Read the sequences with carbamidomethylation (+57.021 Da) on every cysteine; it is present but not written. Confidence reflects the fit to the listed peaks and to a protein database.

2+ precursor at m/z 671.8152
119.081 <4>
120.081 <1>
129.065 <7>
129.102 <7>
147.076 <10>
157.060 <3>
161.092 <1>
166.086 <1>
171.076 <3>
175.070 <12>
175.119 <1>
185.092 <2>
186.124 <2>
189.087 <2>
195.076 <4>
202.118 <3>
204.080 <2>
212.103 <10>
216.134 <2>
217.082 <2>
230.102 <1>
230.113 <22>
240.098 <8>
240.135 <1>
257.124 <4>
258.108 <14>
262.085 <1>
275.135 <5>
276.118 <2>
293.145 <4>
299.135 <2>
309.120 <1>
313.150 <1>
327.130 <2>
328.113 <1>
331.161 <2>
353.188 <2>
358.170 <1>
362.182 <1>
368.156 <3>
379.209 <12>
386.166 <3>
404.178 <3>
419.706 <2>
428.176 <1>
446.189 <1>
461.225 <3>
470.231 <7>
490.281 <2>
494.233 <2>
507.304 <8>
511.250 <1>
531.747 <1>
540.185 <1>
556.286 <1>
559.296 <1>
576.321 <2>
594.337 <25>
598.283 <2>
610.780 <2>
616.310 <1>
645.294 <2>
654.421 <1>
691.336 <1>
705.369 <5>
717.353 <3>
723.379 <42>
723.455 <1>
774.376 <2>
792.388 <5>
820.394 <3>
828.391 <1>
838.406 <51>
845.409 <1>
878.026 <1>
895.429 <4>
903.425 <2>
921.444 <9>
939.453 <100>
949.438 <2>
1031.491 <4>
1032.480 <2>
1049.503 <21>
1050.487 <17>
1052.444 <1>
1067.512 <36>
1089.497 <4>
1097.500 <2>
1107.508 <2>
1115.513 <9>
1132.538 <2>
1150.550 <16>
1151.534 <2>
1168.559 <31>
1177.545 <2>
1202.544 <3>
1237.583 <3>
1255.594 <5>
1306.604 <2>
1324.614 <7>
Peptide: SSTQTDESKRGF (prob. 99%)
Modified residues: none
Monoisotopic mass: 1341.6161 Da
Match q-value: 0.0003
Species: Caenorhabditis elegans
Neutral mass: 1341.616 Da
Order taken from the database: R10-G11
Marked peaks: 166.086 (y1 +F); 379.209 (y3 +RG); 507.304 (y4 +K); 594.337 (y5 +S); 723.379 (y6 +E); 838.406 (y7 +D); 419.706 (y7 2+); 939.453 (y8 +T); 470.231 (y8 2+); 1067.512 (y9 +Q); 1168.559 (y10 +T); 1255.594 (y11 +S); 175.070 (b2 +SS); 276.118 (b3 +T); 404.178 (b4 +Q); 1177.545 (b11); 362.182 (y3-NH3); 490.281 (y4-NH3); 576.321 (y5-H2O); 705.369 (y6-H2O); 353.188 (y6-H2O 2+); 820.394 (y7-H2O); 921.444 (y8-H2O); 461.225 (y8-H2O 2+); 1049.503 (y9-H2O); 1050.487 (y9-NH3); 1150.550 (y10-H2O); 1151.534 (y10-NH3); 1237.583 (y11-H2O); 157.060 (b2-H2O); 258.108 (b3-H2O); 386.166 (b4-H2O); 147.076 (a2); 161.092 (ST-CO internal); 171.076 (ST-H2O internal); 189.087 (ST internal); 202.118 (TQ-CO internal); 212.103 (TQ-H2O internal); 216.134 (SK internal); 217.082 (TD internal); 230.113 (TQ internal); 313.150 (TQT-H2O internal); 331.161 (TQT internal); 446.189 (TQTD internal); 120.081 (F immonium)

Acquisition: Derived from Caenorhabditis elegans. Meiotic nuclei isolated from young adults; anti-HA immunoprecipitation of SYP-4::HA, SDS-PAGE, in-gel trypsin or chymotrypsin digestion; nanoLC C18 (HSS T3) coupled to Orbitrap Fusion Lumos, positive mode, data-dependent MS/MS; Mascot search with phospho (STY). The sample: strain: syp-4::ha(ie29); gfp::cosa-1(meIs8); genotype: HA-tagged SYP-4, GFP-tagged COSA-1; material: meiotic nuclei from germline; time: young adult (48 hours after L1); medium: peptone-enriched nematode growth medium with E. coli OP50; treatment: bait: anti-HA antibody (SYP-4::HA); extract: anti-HA immunoprecipitation, in-gel digestion. The sample was digested using chymotrypsin.